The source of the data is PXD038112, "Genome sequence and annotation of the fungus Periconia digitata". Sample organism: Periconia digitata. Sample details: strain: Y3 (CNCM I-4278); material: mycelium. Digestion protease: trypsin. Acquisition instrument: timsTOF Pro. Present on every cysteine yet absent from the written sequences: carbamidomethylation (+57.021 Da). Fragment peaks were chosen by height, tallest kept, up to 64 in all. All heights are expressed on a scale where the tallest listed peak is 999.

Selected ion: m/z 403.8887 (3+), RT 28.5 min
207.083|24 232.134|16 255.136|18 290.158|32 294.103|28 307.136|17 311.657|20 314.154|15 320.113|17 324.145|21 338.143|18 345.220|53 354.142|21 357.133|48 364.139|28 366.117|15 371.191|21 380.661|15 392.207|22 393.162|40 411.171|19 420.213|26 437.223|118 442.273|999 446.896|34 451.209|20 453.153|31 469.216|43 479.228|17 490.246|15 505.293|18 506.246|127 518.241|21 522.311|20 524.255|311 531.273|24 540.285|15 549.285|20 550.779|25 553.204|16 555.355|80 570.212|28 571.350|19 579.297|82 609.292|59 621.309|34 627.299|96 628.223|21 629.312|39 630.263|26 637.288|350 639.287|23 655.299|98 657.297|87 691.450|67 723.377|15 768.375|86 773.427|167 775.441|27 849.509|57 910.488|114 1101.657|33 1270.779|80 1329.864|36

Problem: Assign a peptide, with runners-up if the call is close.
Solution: LWHSMIPLGR
ID confidence: very high

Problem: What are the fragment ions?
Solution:
232.134 y2
345.220 y3
393.162 int. WHS-H2O
411.171 int. WHS
437.223 b3
442.273 y4
469.216 int. HSMI
506.246 b4-H2O
524.255 b4
555.355 y5
627.299 a5
637.288 b5-H2O
655.299 b5
768.375 b6
773.427 y7
910.488 y8